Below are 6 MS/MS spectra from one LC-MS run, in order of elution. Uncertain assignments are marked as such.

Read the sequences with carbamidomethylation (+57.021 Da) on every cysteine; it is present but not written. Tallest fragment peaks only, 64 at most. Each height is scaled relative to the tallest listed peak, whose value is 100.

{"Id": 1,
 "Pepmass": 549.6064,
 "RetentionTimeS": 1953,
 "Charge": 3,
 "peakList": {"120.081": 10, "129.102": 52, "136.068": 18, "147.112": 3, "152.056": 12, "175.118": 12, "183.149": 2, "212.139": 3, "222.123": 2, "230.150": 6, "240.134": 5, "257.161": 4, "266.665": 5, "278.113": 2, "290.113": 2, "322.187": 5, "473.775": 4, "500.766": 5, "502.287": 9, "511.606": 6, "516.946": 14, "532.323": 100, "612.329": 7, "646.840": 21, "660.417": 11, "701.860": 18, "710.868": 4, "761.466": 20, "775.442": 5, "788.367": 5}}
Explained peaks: y1 +R at 175.12; y2 +F at 322.19; y4 +PI at 532.32; y4++ at 266.67; y5 +K at 660.42; y6 +T at 761.47; y8++ +GQ at 473.78; y9++ +G at 502.29; y11++ +GY at 612.33; b2 +KQ at 257.16; y12-H3PO4++ at 646.84; y13-H3PO4++ at 710.87; b2-NH3 at 240.13; b2-H2O++ at 120.08; b8-H3PO4 at 788.37; parent-H3PO4+++ at 516.95; int TK-H2O at 212.14; int TK at 230.15; int GYG at 278.11
Best hit: KQS(ph)GYGGQTKPIFR
Reliability: 99%
Other candidates: none
Explained intensity: 66%

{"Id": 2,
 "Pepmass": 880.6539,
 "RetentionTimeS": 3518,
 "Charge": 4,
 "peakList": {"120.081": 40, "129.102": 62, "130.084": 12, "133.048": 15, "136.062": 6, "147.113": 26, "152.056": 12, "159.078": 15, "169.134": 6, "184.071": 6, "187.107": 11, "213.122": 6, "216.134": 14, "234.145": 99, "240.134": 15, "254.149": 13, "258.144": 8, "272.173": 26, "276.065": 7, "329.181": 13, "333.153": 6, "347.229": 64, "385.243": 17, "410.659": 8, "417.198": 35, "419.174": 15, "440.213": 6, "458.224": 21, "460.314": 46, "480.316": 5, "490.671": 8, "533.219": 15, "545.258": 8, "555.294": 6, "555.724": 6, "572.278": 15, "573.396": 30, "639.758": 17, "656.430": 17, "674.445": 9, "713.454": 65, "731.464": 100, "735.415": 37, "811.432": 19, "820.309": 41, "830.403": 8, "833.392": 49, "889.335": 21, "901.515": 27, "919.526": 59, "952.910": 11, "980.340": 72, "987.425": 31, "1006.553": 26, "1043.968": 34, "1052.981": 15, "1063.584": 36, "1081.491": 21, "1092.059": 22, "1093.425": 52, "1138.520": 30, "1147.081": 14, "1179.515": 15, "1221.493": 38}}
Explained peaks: y1 +K at 147.11; y2 +S at 234.15; y3 +I at 347.23; y4 +L at 460.31; y5 +L at 573.40; y6 +T at 674.45; y7 +G at 731.46; y9 +GM at 919.53; y10 +S at 1006.55; y11 +G at 1063.58; b2 +KE at 258.14; b3 +A at 329.18; b4 +E at 458.22; b5 +S at 545.26; b7 +CD at 820.31; b7++ at 410.66; b8 +C at 980.34; b8++ at 490.67; b9 +L at 1093.43; b10 +Q at 1221.49; b11++ +G at 639.76; b16++ at 952.91; y1-H2O at 129.10; y2-H2O at 216.13; y6-H2O at 656.43; y7-H2O at 713.45; y9-H2O at 901.52; b2-H2O at 240.13; b4-H2O at 440.21; b17-H3PO4++ at 987.43; b18-H3PO4++ at 1043.97; int CD at 276.07; int QGF at 333.15; int GTLL at 385.24; F immonium at 120.08
Best hit: KEAESCDCLQGFQLTHS(ph)LGGGTGSGMGTLLISK
Reliability: 45%
Other candidates: KEAESCDCLQGFQLT(ph)HSLGGGTGSGMGTLLISK, probability 30%; KEAESCDCLQGFQLTHSLGGGT(ph)GSGMGTLLISK, probability 15%; KEAESCDCLQGFQLTHSLGGGT(ph)GSGMGTLLLSK, probability 5%

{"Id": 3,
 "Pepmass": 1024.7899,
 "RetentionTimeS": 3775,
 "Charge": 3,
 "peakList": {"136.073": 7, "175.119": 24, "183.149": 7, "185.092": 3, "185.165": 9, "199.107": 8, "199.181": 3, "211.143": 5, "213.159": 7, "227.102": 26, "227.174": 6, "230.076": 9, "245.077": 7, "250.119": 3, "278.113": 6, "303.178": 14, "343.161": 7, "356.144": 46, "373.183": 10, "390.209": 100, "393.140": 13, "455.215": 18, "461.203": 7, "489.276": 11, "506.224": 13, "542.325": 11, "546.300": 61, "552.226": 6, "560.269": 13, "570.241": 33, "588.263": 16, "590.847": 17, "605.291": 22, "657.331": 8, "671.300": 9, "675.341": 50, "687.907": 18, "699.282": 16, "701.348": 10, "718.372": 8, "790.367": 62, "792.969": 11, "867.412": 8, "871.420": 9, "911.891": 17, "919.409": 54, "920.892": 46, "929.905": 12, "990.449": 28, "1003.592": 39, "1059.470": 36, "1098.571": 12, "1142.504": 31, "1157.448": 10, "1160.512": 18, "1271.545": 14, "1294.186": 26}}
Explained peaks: y1 +R at 175.12; y2 +Q at 303.18; y3 +S at 390.21; y4 +V at 489.28; y5 +G at 546.30; y6 +E at 675.34; y7 +D at 790.37; y8 +E at 919.41; y9 +A at 990.45; y10 +S(ph) at 1157.45; b2 +VL at 213.16; b5 +DNY at 605.29; b6 +L at 718.37; y3-NH3 at 373.18; y6-H2O at 657.33; y10-H3PO4 at 1059.47; y11-H3PO4 at 1160.51; y17-H3PO4++ at 929.91; b5-NH3 at 588.26; b6-NH3 at 701.35; a2 at 185.17; int PL-CO at 183.15; int SP at 185.09; int PE-CO at 199.11; int PL at 211.14; int PE at 227.10; int DN at 230.08; int DE at 245.08; int NY-CO at 250.12; int NY at 278.11; int LDN at 343.16; int PEE at 356.14; int DNY at 393.14; int PEEV at 455.22; int LDNY at 506.22; int PEEVD at 570.24; int PEEVDE at 699.28; Y immonium at 136.07
Best hit: VLDNYLTSPLPEEVDETS(ph)AEDEGVSQR
Reliability: 98%
Other candidates: none
Explained intensity: 72%

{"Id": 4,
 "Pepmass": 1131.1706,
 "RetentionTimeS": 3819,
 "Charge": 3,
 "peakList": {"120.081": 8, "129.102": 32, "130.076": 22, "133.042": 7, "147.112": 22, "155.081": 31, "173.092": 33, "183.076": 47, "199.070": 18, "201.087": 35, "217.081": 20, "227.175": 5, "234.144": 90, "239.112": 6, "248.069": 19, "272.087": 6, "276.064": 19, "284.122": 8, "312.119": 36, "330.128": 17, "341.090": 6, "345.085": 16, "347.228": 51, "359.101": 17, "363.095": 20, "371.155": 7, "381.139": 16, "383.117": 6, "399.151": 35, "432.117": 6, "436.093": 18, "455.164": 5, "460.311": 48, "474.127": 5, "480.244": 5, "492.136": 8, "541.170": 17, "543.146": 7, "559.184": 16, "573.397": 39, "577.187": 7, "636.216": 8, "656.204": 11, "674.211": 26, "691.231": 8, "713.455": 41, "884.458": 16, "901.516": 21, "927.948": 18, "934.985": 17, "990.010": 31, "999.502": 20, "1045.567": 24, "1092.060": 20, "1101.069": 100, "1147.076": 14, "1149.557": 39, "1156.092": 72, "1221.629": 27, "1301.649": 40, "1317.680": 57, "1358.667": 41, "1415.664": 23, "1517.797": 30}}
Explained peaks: y1 +K at 147.11; y2 +S at 234.14; y3 +I at 347.23; y4 +L at 460.31; y5 +L at 573.40; y9 at 999.50; y15 at 1415.66; b2 +EA at 201.09; b3 +E at 330.13; b5 +SC at 577.19; y1-H2O at 129.10; y7-H3PO4 at 713.46; y9-H3PO4 at 901.52; y11-H3PO4 at 1045.57; y15-H3PO4 at 1317.68; y17-H3PO4 at 1517.80; y20-H3PO4++ at 934.99; y23-H3PO4++ at 1101.07; y25-H3PO4++ at 1221.63; y26-H3PO4++ at 1301.65; b2-H2O at 183.08; b3-H2O at 312.12; b4-H2O at 399.15; b5-H2O at 559.18; b6-H2O at 674.21; a2 at 173.09; int ES-H2O at 199.07; int ES at 217.08; int LL at 227.18; int TH at 239.11; int SC at 248.07; int CD at 276.06; int SCD-H2O at 345.09; int SCD at 363.10; int CDC at 436.09; int ESCD at 492.14; F immonium at 120.08; C(cam) immonium at 133.04
Best hit: EAESCDCLQGFQLTHSLGGGTGSGMGT(ph)LLISK
Reliability: 65%
Other candidates: EAESCDCLQGFQLTHSLGGGTGSGMGT(ph)LLLSK, probability 35%
Mass alone cannot separate the I and L versions.

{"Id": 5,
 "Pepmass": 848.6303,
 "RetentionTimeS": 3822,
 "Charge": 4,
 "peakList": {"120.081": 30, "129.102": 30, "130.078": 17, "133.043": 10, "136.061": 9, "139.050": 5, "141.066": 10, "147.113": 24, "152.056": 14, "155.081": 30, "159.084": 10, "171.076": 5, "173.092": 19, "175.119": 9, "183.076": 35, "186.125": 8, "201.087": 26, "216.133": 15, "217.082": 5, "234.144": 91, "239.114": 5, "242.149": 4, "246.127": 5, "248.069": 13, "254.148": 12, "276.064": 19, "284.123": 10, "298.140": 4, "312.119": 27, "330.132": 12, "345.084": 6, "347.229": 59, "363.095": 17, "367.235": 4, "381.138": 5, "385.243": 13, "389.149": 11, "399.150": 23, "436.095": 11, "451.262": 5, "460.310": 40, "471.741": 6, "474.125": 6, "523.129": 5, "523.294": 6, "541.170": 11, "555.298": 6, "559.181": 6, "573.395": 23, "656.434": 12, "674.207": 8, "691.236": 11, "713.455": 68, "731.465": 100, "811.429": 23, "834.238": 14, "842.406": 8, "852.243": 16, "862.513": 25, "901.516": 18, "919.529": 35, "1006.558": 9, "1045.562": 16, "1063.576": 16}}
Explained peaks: y1 +K at 147.11; y2 +S at 234.14; y3 +I at 347.23; y4 +L at 460.31; y5 +L at 573.40; y7 +GT at 731.47; y8 +M at 862.51; y9 +G at 919.53; y10 +S at 1006.56; y11 +G at 1063.58; b2 +EA at 201.09; b3 +E at 330.13; b7 at 852.24; y1-H2O at 129.10; y2-H2O at 216.13; y6-H2O at 656.43; y7-H2O at 713.46; y9-H2O at 901.52; y9-H2O++ at 451.26; y11-H2O at 1045.56; y11-H2O++ at 523.29; b2-H2O at 183.08; b3-H2O at 312.12; b4-H2O at 399.15; b5-H2O at 559.18; b6-H2O at 674.21; b7-H2O at 834.24; a2 at 173.09; int ES at 217.08; int TH at 239.11; int LQ at 242.15; int SC at 248.07; int CD at 276.06; int SCD-H2O at 345.08; int SCD at 363.10; int GTLL at 385.24; int DCL at 389.15; int CDC at 436.10; int SCDC at 523.13; F immonium at 120.08; C(cam) immonium at 133.04
Best hit: EAESCDCLQGFQLTHS(ph)LGGGTGSGMGTLLISK
Reliability: 45%
Other candidates: EAESCDCLQGFQLT(ph)HSLGGGTGSGMGTLLISK, probability 25%; EAESCDCLQGFQLT(ph)HSLGGGTGSGMGTLLLSK, probability 10%; EAESCDCLQGFQLTHSLGGGT(ph)GSGMGTLLISK, probability 5%

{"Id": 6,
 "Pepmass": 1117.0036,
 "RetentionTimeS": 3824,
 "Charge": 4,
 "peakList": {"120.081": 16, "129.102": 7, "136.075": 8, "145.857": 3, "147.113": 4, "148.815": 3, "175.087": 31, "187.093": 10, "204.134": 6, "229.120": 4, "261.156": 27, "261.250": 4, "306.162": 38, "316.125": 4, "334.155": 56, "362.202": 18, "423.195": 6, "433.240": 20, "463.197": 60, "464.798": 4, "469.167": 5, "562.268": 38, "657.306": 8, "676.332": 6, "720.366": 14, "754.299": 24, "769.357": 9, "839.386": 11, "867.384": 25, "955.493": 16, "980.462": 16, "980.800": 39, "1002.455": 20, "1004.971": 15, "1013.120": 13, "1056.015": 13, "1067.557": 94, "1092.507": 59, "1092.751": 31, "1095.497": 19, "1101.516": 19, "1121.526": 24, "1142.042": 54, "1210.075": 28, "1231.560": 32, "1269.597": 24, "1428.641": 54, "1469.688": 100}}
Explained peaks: y1 +K at 147.11; y2 +G at 204.13; y3 +G at 261.16; y4 +T at 362.20; y5 +A at 433.24; y7 +NE at 676.33; y8 +Y at 839.39; y9 +Y at 1002.46; y10 +V at 1101.52; y13++ +RIS(ph) at 769.36; y27+++ at 1013.12; b2 +FW at 334.16; b3 +E at 463.20; b4 +V at 562.27; b11++ at 657.31; b12 +D at 1428.64; y1-H2O at 129.10; y13-H3PO4++ at 720.37; y19-H3PO4++ at 1056.02; y21-H3PO4++ at 1142.04; a2 at 306.16; parent-H3PO4++++ at 1092.51; int EV at 229.12; int SDEH at 469.17; F immonium at 120.08; Y immonium at 136.08; parent-H3PO4++++ isotope at 1092.75
Best hit: FWEVISDEHGIDPTGTYHGDSDLQLDRIS(ph)VYYNEATGGK
Reliability: 85%
Other candidates: FWEVISDEHGIDPTGTYHGDS(ph)DLQLDRISVYYNEATGGK, probability 5%
Localization is not certain.
Explained intensity: 54%

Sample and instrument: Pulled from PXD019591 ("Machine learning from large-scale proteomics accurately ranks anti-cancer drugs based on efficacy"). Derived from Homo sapiens. Sample conditions: material: cancer cell line. Proteolytic enzyme: trypsin. Instrument for these spectra: Q Exactive Plus.